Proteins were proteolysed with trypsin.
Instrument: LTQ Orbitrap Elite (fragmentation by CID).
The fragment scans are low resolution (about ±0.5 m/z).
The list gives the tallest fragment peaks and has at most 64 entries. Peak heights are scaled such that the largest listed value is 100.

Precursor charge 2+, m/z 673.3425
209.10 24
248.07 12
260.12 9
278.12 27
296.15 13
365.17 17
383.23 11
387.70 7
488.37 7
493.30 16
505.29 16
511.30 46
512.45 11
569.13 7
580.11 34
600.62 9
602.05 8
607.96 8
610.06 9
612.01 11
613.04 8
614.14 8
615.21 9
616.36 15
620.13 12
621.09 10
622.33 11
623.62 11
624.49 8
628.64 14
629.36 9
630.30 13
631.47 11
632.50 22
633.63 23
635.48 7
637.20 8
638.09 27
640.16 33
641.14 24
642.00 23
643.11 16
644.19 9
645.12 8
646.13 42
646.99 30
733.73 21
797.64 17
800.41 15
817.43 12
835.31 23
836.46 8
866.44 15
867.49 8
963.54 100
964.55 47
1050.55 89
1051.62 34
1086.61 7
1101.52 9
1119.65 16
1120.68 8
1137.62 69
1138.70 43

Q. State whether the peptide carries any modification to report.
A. No, there is none to report.

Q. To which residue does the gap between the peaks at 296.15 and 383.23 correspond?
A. Observed difference: 87.08. Matching residue: serine (S). Residue mass: 87.03.

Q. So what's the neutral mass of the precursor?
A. It comes to 1344.670 Da, via (m/z − 1.00728) × 2.

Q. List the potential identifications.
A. {"AHSSPPEEPGPLK": "confident, 99%"}

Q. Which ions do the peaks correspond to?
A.
260.12: y2
511.30: y5
640.16: y6
866.44: y8
963.54: y9
1050.55: y10
1137.62: y11
638.09: y12^2+
209.10: b2
296.15: b3
383.23: b4
835.31: b8
1086.61: b11
493.30: y5-18
622.33: y6-18
278.12: b3-18
365.17: b4-18
817.43: b8-18
512.45: y5 isotope
836.46: b8 isotope
867.49: y8 isotope
964.55: y9 isotope
1051.62: y10 isotope
1138.70: y11 isotope

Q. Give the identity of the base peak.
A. m/z: 963.54 | Ion: y9 | Description: the last 9 residues (PPEEPGPLK), charge 1+